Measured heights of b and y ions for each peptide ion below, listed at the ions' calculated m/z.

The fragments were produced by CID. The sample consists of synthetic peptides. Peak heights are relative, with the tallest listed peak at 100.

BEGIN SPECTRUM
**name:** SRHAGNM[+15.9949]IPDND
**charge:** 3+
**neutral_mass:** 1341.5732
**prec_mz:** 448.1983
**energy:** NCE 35
> x: 883.4203 | h: 1 | ann: b8
> x: 770.3362 | h: 1 | ann: b7
> x: 623.3008 | h: 1 | ann: b6
> x: 605.2751 | h: 54 | ann: b11(2+)
> x: 573.2515 | h: 1 | ann: y5
> x: 550.2273 | h: 1 | ann: y10(2+)
> x: 548.2537 | h: 15 | ann: b10(2+)
> x: 509.2579 | h: 1 | ann: b5
> x: 490.7402 | h: 5 | ann: b9(2+)
> x: 460.1674 | h: 16 | ann: y4
> x: 452.2365 | h: 1 | ann: b4
> x: 442.2138 | h: 100 | ann: b8(2+)
> x: 385.6718 | h: 18 | ann: b7(2+)
> x: 381.1993 | h: 1 | ann: b3
> x: 363.1147 | h: 1 | ann: y3
> x: 312.1541 | h: 1 | ann: b6(2+)
> x: 255.1326 | h: 1 | ann: b5(2+)
> x: 248.0877 | h: 3 | ann: y2
> x: 244.1404 | h: 1 | ann: b2
> x: 191.1033 | h: 1 | ann: b3(2+)
> x: 134.0448 | h: 2 | ann: y1
END SPECTRUM

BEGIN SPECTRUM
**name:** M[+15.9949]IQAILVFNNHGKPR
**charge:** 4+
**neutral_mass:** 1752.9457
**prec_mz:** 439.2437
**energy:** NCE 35
> x: 969.5013 | h: 1 | ann: y8
> x: 932.5274 | h: 1 | ann: b8
> x: 822.4329 | h: 1 | ann: y7
> x: 790.4243 | h: 1 | ann: b14(2+)
> x: 785.4590 | h: 3 | ann: b7
> x: 747.4204 | h: 1 | ann: y13(2+)
> x: 741.8979 | h: 1 | ann: b13(2+)
> x: 708.3900 | h: 1 | ann: y6
> x: 686.3906 | h: 23 | ann: b6
> x: 683.3911 | h: 1 | ann: y12(2+)
> x: 677.8505 | h: 1 | ann: b12(2+)
> x: 649.3397 | h: 18 | ann: b11(2+)
> x: 594.3470 | h: 1 | ann: y5
> x: 591.3306 | h: 71 | ann: y10(2+)
> x: 573.3065 | h: 32 | ann: b5
> x: 534.7885 | h: 100 | ann: y9(2+)
> x: 498.6160 | h: 4 | ann: y13(3+)
> x: 485.2543 | h: 95 | ann: y8(2+)
> x: 460.2224 | h: 14 | ann: b4
> x: 457.2881 | h: 1 | ann: y4
> x: 432.2508 | h: 2 | ann: y11(3+)
> x: 411.7201 | h: 15 | ann: y7(2+)
> x: 400.2667 | h: 1 | ann: y3
> x: 394.5561 | h: 35 | ann: y10(3+)
> x: 389.1853 | h: 2 | ann: b3
> x: 356.8614 | h: 30 | ann: y9(3+)
> x: 354.6986 | h: 1 | ann: y6(2+)
> x: 323.8386 | h: 9 | ann: y8(3+)
> x: 297.6772 | h: 1 | ann: y5(2+)
> x: 272.1717 | h: 1 | ann: y2
> x: 261.1267 | h: 1 | ann: b2
> x: 236.8015 | h: 1 | ann: y6(3+)
> x: 229.1477 | h: 7 | ann: y4(2+)
> x: 175.1190 | h: 2 | ann: y1
> x: 153.1009 | h: 11 | ann: y4(3+)
> x: 134.0938 | h: 1 | ann: y3(3+)
END SPECTRUM

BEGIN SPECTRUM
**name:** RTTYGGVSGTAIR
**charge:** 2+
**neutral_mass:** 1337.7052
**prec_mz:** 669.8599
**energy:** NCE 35
> x: 1182.6113 | h: 80 | ann: y12
> x: 1164.6007 | h: 100 | ann: b12
> x: 1081.5636 | h: 42 | ann: y11
> x: 1051.5167 | h: 75 | ann: b11
> x: 980.5160 | h: 48 | ann: y10
> x: 980.4796 | h: 48 | ann: b10
> x: 879.4319 | h: 13 | ann: b9
> x: 822.4105 | h: 14 | ann: b8
> x: 817.4526 | h: 29 | ann: y9
> x: 760.4312 | h: 13 | ann: y8
> x: 735.3784 | h: 41 | ann: b7
> x: 703.4097 | h: 4 | ann: y7
> x: 636.3100 | h: 11 | ann: b6
> x: 604.3413 | h: 26 | ann: y6
> x: 582.8040 | h: 5 | ann: b12(2+)
> x: 579.2885 | h: 11 | ann: b5
> x: 541.2855 | h: 9 | ann: y11(2+)
> x: 526.2620 | h: 7 | ann: b11(2+)
> x: 522.2671 | h: 9 | ann: b4
> x: 517.3093 | h: 31 | ann: y5
> x: 490.7616 | h: 8 | ann: y10(2+)
> x: 490.7434 | h: 8 | ann: b10(2+)
> x: 460.2878 | h: 3 | ann: y4
> x: 440.2196 | h: 2 | ann: b9(2+)
> x: 411.7089 | h: 9 | ann: b8(2+)
> x: 409.2299 | h: 3 | ann: y9(2+)
> x: 359.2401 | h: 10 | ann: y3
> x: 359.2037 | h: 10 | ann: b3
> x: 318.6586 | h: 1 | ann: b6(2+)
> x: 288.2030 | h: 7 | ann: y2
> x: 258.1561 | h: 2 | ann: b2
END SPECTRUM

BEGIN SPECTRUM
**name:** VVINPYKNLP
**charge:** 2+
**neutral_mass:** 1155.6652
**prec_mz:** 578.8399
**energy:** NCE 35
> x: 1057.6040 | h: 1 | ann: y9
> x: 1041.6091 | h: 100 | ann: b9
> x: 958.5356 | h: 4 | ann: y8
> x: 928.5251 | h: 22 | ann: b8
> x: 845.4516 | h: 6 | ann: y7
> x: 814.4822 | h: 4 | ann: b7
> x: 731.4086 | h: 10 | ann: y6
> x: 686.3872 | h: 2 | ann: b6
> x: 634.3559 | h: 1 | ann: y5
> x: 529.3057 | h: 2 | ann: y9(2+)
> x: 521.3082 | h: 40 | ann: b9(2+)
> x: 479.7715 | h: 8 | ann: y8(2+)
> x: 471.2926 | h: 6 | ann: y4
> x: 464.7662 | h: 11 | ann: b8(2+)
> x: 426.2711 | h: 6 | ann: b4
> x: 423.2294 | h: 1 | ann: y7(2+)
> x: 407.7447 | h: 1 | ann: b7(2+)
> x: 366.2080 | h: 1 | ann: y6(2+)
> x: 343.1976 | h: 1 | ann: y3
> x: 312.2282 | h: 2 | ann: b3
> x: 229.1547 | h: 1 | ann: y2
> x: 199.1441 | h: 2 | ann: b2
END SPECTRUM

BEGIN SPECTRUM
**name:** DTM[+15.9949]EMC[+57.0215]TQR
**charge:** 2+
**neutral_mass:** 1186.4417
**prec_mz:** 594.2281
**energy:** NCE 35
> x: 1013.3373 | h: 16 | ann: b8
> x: 971.3743 | h: 11 | ann: y7
> x: 885.2787 | h: 7 | ann: b7
> x: 824.3389 | h: 46 | ann: y6
> x: 784.2310 | h: 15 | ann: b6
> x: 695.2963 | h: 50 | ann: y5
> x: 624.2004 | h: 24 | ann: b5
> x: 564.2559 | h: 70 | ann: y4
> x: 536.7147 | h: 24 | ann: y8(2+)
> x: 493.1599 | h: 25 | ann: b4
> x: 486.1908 | h: 100 | ann: y7(2+)
> x: 404.2252 | h: 26 | ann: y3
> x: 364.1173 | h: 11 | ann: b3
> x: 348.1518 | h: 1 | ann: y5(2+)
> x: 303.1775 | h: 10 | ann: y2
> x: 217.0819 | h: 2 | ann: b2
> x: 175.1190 | h: 4 | ann: y1
END SPECTRUM